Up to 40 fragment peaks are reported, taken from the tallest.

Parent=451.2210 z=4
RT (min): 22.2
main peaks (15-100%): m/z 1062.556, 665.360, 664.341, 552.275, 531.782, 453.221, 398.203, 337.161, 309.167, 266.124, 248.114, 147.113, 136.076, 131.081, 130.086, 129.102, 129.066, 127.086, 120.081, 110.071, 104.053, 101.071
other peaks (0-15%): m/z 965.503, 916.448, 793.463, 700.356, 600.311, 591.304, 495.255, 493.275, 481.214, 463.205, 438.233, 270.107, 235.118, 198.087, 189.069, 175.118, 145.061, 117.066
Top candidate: GAMGSAGAHPGDKLGGSGFK
Confidence in the match: confident, 99%
Close rivals: nothing close
Modifications: none; Precursor error: -1.6 ppm; Cleavages seen: 11 of 19; Neutral mass: 1800.855 Da; Residues whose order the peaks leave open: G1-A2, M3-A6, G7-A8, G11-D12, S17-F19
Assigned peaks: 110.071 = immonium H | 1062.556 = y11 | 552.275 = y6 | 129.102 = y1-H2O | 531.782 = y11 2+ | 665.360 = y7 | 120.081 = immonium F | 147.113 = y1 | 266.124 = int GAH | 130.086 = y1-NH3 | 129.066 = b2 | 398.203 = int PGDK | 101.071 = a2 | 337.161 = int AGAH | 104.053 = immonium M | 664.341 = y14 2+ | 591.304 = y12-H2O 2+ | 793.463 = y8 | 189.069 = int MG | 145.061 = int GS | 965.503 = y10 | 270.107 = int PGD | 600.311 = y12 2+ | 235.118 = int HP | 438.233 = y4 | 117.066 = int GS-CO | 495.255 = y5

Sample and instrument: Experimental condition: run type: standard. The spectra were recorded with HCD fragmentation. Material: synthetic peptides.